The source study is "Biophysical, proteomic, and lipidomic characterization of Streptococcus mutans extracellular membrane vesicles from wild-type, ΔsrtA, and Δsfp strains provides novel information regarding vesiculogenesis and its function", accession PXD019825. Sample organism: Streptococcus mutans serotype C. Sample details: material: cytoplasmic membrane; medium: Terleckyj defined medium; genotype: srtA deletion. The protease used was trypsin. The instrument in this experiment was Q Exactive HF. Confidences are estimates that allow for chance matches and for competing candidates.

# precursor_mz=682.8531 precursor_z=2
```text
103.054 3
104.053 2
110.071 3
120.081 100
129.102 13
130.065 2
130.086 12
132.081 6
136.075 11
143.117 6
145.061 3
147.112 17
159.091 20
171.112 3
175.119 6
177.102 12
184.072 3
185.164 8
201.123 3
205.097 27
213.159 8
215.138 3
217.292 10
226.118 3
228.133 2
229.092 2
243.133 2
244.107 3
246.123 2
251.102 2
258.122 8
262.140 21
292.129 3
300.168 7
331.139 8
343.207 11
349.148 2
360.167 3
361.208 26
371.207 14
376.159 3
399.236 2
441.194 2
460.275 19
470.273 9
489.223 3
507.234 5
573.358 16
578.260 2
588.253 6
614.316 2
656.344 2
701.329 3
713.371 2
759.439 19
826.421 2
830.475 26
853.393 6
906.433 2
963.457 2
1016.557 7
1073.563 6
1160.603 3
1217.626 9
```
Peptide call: FGSGWAWLVVDK - 0.99
Monoisotopic mass: 1363.6925 Da | Precursor mass error: -0.6 ppm | Intensity explained: 77% | Bonds covered: 11 of 11 | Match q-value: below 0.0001 | Source protein: Superoxide dismutase [Mn/Fe] (sodA, P09738) | Position in protein: 125-136 | Neutral mass: 1363.692 Da | Order not shown by the fragments: none
Annotated peaks: immonium F 120.08 | b2 205.10 | y7 830.48 | y3 361.21 | y2 262.14 | immonium W 159.09 | y6 759.44 | y4 460.28 | y1 147.11 | y5 573.36 | internal-AWL 371.21 | y1-18 129.10 | a2 177.10 | y1-17 130.09 | internal-AWLV 470.27 | y11 1217.63 | internal-LV 213.16 | internal-WA 258.12 | b4-18 331.14 | internal-LV-28 185.16 | internal-WL 300.17 | y8 1016.56 | b6-18 588.25 | y9 1073.56 | b3 292.13 | y10 1160.60 | internal-GW 244.11 | internal-GS 145.06 | internal-WLV 399.24 | b4 349.15